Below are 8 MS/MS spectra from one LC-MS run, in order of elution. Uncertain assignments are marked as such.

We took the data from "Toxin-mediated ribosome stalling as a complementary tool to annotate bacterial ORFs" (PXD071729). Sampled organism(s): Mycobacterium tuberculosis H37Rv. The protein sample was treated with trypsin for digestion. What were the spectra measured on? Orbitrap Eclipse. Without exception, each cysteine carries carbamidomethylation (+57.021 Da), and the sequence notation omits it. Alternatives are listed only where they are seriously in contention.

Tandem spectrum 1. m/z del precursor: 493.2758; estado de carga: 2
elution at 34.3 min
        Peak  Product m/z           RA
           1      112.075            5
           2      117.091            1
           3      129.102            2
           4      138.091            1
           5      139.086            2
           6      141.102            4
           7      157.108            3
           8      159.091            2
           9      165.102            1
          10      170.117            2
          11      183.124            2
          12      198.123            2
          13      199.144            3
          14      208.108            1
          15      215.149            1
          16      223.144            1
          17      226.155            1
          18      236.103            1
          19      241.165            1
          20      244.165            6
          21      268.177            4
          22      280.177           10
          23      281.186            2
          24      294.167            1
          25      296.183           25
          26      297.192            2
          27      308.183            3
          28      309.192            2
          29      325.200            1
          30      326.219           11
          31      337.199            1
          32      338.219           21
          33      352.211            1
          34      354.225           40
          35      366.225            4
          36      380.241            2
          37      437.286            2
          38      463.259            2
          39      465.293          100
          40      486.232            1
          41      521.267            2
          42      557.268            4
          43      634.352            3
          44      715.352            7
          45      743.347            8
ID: no peptide assigned

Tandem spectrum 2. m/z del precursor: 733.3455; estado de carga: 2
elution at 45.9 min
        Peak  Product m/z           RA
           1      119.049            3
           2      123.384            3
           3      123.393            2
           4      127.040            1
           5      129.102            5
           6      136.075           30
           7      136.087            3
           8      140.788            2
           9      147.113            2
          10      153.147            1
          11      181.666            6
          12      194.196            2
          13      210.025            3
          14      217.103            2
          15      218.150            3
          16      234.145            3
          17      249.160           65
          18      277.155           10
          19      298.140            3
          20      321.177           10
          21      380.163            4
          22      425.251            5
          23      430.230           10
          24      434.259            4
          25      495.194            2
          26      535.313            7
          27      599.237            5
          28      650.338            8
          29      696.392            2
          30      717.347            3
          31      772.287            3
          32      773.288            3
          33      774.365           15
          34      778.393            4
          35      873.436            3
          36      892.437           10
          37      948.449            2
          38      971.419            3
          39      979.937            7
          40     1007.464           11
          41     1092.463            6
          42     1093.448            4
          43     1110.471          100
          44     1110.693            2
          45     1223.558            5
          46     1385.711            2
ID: (ac)-M(ox)AAGGELGAESSVTK
Conf.: 0.60
Not ruled out: something unlisted (0.40)
What each peak is:
650.338: y6
129.102: y1-H2O
434.259: y4
778.393: y8
147.113: y1

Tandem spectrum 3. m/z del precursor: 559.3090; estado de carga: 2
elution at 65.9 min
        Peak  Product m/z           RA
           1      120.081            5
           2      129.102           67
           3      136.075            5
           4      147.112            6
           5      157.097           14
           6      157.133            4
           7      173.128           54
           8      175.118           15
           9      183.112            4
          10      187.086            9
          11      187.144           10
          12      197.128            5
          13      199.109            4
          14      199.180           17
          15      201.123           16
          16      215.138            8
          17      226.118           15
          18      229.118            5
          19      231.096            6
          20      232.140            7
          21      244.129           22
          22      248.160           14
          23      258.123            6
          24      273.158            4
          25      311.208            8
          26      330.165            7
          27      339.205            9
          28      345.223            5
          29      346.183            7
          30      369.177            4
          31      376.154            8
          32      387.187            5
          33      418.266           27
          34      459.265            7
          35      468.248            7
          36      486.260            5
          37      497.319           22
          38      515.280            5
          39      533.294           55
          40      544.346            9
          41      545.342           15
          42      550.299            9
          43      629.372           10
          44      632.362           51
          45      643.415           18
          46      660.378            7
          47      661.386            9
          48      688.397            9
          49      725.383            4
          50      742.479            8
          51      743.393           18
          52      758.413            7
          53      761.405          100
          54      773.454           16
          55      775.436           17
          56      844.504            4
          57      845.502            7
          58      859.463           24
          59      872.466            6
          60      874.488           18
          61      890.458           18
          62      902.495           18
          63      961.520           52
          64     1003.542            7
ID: DKGGKVTAWR
Conf.: 0.40
Not ruled out: DKILTAEEAK (0.10); something unlisted (0.50)
What each peak is for the leading candidate:
533.294: y4
632.362: y5
244.129: b2
874.488: y8
226.118: b2-H2O
175.118: y1
550.299: prec-H2O++
468.248: b5-H2O
486.260: b5
515.280: y4-H2O
273.158: a3
Likely also present: AWTEAVIGNR (2+, m/z 558.79): b2 258.123, y3 346.183, y4 459.265, y6 629.372, y7 758.413, y8 859.463

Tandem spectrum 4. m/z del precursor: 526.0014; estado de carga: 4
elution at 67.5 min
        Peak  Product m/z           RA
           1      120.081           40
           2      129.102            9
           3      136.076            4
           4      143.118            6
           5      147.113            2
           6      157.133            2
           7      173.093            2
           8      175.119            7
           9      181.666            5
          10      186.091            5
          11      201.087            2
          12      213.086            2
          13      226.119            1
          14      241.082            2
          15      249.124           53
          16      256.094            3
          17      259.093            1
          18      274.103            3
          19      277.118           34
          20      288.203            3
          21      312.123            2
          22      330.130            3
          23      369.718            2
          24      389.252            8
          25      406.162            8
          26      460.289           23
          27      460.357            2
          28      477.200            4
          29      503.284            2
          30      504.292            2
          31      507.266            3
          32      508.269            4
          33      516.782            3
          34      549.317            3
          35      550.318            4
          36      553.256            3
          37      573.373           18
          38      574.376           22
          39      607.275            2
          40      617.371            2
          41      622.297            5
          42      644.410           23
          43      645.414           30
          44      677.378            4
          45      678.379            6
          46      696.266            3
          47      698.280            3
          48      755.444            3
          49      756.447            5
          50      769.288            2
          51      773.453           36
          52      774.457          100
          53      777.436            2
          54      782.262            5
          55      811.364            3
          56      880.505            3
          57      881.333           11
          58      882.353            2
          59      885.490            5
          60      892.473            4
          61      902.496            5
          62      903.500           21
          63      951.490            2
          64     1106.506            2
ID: no peptide assigned
Part of the spectrum fits: FEEALATIR (2+, m/z 525.29): y1 175.119, b2 277.118, y2 288.203, y3 389.252, b3 406.162, y4 460.289, b4 477.200, y5 573.373, y6 644.410, y7 773.453, y8 902.496

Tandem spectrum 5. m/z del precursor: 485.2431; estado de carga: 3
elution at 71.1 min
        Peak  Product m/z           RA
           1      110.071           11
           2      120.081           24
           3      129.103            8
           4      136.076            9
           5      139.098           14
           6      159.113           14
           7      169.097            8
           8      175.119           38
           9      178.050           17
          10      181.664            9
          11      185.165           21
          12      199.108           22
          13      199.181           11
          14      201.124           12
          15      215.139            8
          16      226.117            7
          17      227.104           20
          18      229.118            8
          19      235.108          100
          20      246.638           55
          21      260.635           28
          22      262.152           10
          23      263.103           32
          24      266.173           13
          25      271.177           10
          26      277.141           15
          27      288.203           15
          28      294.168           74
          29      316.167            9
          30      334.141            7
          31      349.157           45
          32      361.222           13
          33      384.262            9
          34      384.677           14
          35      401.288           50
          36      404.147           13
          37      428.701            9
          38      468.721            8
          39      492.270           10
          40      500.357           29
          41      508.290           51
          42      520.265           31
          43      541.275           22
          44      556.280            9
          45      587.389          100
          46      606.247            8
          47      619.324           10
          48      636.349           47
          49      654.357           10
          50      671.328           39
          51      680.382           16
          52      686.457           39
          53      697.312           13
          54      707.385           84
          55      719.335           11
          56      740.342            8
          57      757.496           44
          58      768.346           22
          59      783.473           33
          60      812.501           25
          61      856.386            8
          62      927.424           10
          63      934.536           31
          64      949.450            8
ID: unidentified

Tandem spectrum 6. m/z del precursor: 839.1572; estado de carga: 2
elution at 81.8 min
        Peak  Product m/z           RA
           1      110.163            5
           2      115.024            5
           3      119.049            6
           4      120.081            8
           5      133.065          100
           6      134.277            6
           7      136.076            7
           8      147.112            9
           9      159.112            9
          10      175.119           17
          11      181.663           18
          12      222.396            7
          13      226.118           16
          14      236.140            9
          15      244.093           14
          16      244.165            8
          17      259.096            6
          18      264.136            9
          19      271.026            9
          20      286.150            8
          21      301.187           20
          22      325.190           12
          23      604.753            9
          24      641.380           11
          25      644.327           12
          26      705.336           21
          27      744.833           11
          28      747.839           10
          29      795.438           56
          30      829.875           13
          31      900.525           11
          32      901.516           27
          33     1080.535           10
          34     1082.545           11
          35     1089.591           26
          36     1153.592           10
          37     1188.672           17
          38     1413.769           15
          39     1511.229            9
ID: not identified

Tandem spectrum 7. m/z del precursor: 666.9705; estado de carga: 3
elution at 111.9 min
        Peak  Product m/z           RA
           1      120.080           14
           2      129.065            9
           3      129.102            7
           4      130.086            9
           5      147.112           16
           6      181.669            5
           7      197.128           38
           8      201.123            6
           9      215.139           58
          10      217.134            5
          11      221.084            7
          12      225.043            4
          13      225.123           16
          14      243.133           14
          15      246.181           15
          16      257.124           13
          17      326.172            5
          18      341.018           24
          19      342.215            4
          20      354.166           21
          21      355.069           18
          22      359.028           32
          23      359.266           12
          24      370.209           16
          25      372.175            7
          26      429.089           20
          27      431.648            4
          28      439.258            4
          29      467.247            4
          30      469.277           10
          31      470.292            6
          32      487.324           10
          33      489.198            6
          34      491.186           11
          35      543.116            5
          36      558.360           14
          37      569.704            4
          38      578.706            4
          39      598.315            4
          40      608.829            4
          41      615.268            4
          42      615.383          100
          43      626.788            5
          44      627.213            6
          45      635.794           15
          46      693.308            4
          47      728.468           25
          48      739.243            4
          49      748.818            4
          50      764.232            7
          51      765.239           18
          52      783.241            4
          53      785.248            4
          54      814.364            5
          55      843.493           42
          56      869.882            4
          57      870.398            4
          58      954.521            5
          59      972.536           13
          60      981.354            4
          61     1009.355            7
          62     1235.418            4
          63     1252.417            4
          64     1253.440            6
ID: no confident match

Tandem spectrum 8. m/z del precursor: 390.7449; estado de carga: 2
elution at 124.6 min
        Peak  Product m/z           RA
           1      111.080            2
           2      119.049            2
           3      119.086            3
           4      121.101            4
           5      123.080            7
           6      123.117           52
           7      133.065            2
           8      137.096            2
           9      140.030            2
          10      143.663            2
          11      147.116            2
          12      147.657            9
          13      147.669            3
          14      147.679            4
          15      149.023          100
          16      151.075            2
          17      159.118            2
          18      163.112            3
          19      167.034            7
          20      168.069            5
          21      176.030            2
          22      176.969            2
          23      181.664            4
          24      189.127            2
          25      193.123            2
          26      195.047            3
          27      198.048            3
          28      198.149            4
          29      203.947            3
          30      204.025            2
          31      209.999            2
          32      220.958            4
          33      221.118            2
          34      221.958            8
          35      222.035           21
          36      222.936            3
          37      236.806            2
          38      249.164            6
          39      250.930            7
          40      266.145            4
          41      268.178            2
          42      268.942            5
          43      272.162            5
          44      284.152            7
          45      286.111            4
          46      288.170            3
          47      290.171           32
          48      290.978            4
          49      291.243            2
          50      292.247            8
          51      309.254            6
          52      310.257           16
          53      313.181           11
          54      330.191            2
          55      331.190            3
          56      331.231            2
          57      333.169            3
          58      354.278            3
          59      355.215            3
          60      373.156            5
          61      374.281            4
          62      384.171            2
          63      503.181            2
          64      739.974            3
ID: unidentified